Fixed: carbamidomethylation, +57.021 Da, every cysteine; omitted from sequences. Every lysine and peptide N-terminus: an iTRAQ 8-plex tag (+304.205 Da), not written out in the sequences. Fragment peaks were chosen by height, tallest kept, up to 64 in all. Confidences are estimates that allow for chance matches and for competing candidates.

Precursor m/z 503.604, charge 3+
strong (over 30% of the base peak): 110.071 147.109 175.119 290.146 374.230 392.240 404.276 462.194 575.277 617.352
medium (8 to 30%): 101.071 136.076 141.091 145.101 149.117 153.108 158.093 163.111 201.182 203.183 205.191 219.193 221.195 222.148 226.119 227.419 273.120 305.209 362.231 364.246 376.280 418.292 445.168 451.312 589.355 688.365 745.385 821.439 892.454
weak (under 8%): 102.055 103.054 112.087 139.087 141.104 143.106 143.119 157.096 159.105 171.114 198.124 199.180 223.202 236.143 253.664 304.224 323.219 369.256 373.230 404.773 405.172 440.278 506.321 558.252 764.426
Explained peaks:
y1 +R: 175.12
y2 +D: 290.15
y3 +D: 405.17
y4 +G: 462.19
y5 +I: 575.28
y6 +I: 688.37
y7 +G: 745.39
y8 +F: 892.45
b1 +S: 392.24
b3 +PQ: 617.35
b4 +F: 764.43
b5 +G: 821.44
y1-NH3: 158.09
y2-NH3: 273.12
y4-NH3: 445.17
y5-NH3: 558.25
a1: 364.25
a3: 589.36
int GI-CO: 143.12
int GI: 171.11
int PQ-CO: 198.12
int PQ: 226.12
immonium Q: 101.07
immonium R-NH3: 112.09
Candidates, best first:
* SPQFGIIGDDR [0.99]
Modifications: only the fixed ones; Calculated monoisotopic mass: 1507.7938 Da; Matched intensity: 50%; Cleavages seen: 9 of 10; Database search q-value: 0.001; Order taken from the database: P2-Q3

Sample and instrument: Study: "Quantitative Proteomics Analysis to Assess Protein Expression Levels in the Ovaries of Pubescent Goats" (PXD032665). The sample was obtained from Capra hircus. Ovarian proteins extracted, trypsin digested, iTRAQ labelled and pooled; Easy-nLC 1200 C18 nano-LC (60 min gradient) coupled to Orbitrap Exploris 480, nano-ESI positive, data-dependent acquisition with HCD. Conditions of this sample: strain: Anhui white goat; material: ovary; itraq mix: prepubertal and pubertal ovaries. The digestion used trypsin.